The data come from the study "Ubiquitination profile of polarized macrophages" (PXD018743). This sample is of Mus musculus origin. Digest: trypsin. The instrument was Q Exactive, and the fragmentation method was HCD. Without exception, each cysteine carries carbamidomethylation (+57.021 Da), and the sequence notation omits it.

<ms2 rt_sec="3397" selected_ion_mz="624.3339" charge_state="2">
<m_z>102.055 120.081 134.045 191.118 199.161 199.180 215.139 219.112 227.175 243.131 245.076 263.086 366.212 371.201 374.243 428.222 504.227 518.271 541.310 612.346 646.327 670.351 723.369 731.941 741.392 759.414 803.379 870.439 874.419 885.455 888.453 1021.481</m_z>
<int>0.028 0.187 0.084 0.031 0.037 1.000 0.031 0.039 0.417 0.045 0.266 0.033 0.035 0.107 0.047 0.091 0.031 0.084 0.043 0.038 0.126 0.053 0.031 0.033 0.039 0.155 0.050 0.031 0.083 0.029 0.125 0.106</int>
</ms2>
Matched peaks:
134.045: y1
263.086: y2
504.227: y4
803.379: y6
874.419: y7
1021.481: y8
227.175: b2
374.243: b3
245.076: y2-18
199.180: a2
191.118: int(FA-28)
215.139: int(LE-28)
219.112: int(FA)
243.131: int(LE)
371.201: int(K[GG]Q)
428.222: int(GK[GG]Q)
518.271: int(FAGK[GG])
541.310: int(GK[GG]QL)
102.055: imm(E)
120.081: imm(F)
Match: LIFAGK[GG]QLED 0.99
Modified residues: a diglycine remnant of ubiquitin on K6
Formula: C56H90N14O18
Bonds covered: 6 of 9
Order taken from the database: G5-K6, Q7-L8